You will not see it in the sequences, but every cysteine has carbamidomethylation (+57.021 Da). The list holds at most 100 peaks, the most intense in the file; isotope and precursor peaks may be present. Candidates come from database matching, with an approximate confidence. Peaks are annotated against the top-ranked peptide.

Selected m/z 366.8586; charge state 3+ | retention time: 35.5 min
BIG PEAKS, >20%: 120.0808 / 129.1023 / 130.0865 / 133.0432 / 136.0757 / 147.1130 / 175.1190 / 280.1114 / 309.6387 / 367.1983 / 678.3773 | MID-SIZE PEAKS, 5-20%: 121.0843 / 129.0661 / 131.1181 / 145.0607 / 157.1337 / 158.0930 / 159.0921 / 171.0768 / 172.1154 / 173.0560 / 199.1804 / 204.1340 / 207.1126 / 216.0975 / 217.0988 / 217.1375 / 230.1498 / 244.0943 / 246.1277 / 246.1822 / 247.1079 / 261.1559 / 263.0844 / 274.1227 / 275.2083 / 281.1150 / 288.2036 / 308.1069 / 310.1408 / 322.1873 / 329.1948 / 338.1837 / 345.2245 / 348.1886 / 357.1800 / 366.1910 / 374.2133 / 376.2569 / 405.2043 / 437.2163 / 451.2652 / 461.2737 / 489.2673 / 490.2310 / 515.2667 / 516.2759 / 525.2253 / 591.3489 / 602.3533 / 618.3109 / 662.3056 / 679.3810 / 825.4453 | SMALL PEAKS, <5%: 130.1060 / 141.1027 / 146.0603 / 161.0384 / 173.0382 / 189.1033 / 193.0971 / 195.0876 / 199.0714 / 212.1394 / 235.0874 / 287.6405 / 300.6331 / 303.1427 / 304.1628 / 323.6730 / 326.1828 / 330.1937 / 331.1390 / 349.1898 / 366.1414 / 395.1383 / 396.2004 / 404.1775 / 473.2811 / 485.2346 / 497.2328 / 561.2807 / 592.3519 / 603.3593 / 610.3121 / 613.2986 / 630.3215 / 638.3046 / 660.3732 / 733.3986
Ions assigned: 120.0808 -> F immonium, 121.0843 -> F immonium 13C, 129.1023 -> y1-H2O, 130.0865 -> y1-NH3, 130.1060 -> y1-H2O 13C, 133.0432 -> C(cam) immonium, 147.1130 -> y1, 246.1277 -> a2, 274.1227 -> b2, 275.2083 -> y2, 376.2569 -> y3, 395.1383 -> int CFS, 404.1775 -> int STNT, 473.2811 -> y4-NH3, 591.3489 -> y5, 592.3519 -> y5 13C, 660.3732 -> y6-H2O, 678.3773 -> y6, 679.3810 -> y6 13C, 825.4453 -> y7
Best match: ICFSTNTKK - very high, 99%
Mods: only the fixed ones | Molecular formula: C47H79N13O15S | Error: +0.0 ppm | Matched intensity: 35% | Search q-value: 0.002 | Precursor neutral mass: 1097.554 Da

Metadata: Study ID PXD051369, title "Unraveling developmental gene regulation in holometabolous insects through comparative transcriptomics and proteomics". Source species: Bombyx mori. Conditions of this sample: material: whole animal; time: egg, freshly laid (white); stage: egg. The protease here was trypsin. Spectra from Orbitrap Exploris 480, fragmentation method HCD.